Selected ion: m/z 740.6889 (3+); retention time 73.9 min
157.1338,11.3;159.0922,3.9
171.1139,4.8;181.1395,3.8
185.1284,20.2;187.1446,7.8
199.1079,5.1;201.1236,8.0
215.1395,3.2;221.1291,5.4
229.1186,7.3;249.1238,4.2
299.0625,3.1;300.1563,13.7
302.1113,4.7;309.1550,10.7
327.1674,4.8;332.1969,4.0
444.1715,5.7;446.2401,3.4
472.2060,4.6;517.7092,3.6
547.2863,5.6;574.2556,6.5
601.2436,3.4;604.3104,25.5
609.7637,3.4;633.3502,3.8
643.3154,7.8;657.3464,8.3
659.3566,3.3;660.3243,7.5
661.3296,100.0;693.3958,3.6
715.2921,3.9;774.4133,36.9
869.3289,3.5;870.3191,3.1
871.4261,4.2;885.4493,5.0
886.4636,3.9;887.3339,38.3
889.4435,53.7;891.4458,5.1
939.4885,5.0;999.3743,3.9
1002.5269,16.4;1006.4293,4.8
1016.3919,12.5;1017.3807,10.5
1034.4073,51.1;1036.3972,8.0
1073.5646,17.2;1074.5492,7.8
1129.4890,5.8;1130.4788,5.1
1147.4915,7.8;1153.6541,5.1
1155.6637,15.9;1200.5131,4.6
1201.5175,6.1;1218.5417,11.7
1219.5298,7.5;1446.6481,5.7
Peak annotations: y6 661.33 | y8 889.44 | b10 1034.41 | b9 887.33 | y7 774.41 | y5 604.31 | y1 185.13 | y10 1073.56 | y9 1002.53 | int. ALD 300.16 | b10-H2O 1016.39 | b12 1218.54 | b10-NH3 1017.38 | int. LD-CO 201.12 | y6-H2O 643.32 | b11 1147.49 | int. LD 229.12 | b12-NH3 1201.52 | b11-H2O 1129.49 | b14 1446.65 | y4 547.29 | b2 199.11 | b11-NH3 1130.48 | a2 171.11 | b12-H2O 1200.51 | b5 472.21 | y8-H2O 871.43 | y2 332.20 | b7 715.29 | b9-H2O 869.33 | b6 601.24 | y3 446.24 | b9-NH3 870.32
Proposed sequence: TPDGTENGDFLALDLGGTNFR(+10.01)
ID confidence: 98%
Precursor error: +3.5 ppm
Observed mass: 2219.045 Da

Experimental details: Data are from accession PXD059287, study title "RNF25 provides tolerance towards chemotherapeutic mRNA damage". Source species: Homo sapiens. The study asks how cells tolerate RNA damage caused by the chemotherapeutic nucleoside analogue azacytidine, and identifies RNF25 as a resistance factor and GCN1/GCN2 as mediators of the integrated stress response. Triple-SILAC-labelled HAP1 cells of different genotypes (control AAVS, RNF25, GCN1 or GCN2 knockout) were treated with cytidine or azacytidine for 4 hours. Labels were pooled, and ubiquitylome (diGly) and phosphoproteome enrichments were analysed. Recorded for this sample: strain: HAP1; material: cells; dose: 5 µM; time: 4 hours; extract: diGly (ubiquitin remnant) peptide enrichment. The protein sample was treated with trypsin for digestion. Fragment spectra were generated by HCD and measured on Q Exactive Plus.